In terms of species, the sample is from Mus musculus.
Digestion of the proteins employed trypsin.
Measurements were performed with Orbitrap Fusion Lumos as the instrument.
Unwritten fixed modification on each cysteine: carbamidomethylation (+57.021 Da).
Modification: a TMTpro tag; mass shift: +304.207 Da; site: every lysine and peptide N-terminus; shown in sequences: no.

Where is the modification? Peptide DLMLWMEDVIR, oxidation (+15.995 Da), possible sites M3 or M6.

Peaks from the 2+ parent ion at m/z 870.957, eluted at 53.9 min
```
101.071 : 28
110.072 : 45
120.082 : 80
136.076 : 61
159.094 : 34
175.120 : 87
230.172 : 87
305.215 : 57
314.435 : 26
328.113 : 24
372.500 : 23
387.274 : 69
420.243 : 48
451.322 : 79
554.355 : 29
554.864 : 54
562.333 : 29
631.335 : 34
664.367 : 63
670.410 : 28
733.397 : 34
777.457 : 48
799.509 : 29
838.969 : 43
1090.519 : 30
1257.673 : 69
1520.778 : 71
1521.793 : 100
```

When tested against b3 at 664.367 and b4 at 777.457, the placement at M6 holds and the placement at M3 does not. The modification lies on M6, hence DLMLWM(+15.99)EDVIR.

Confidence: almost certain
Annotation: 175.120 y1; 387.274 y3; 631.335 y5; 420.243 b1; 664.367 b3; 777.457 b4; 1257.673 y10-CH4SO; 159.094 imm W; 305.215 whole tag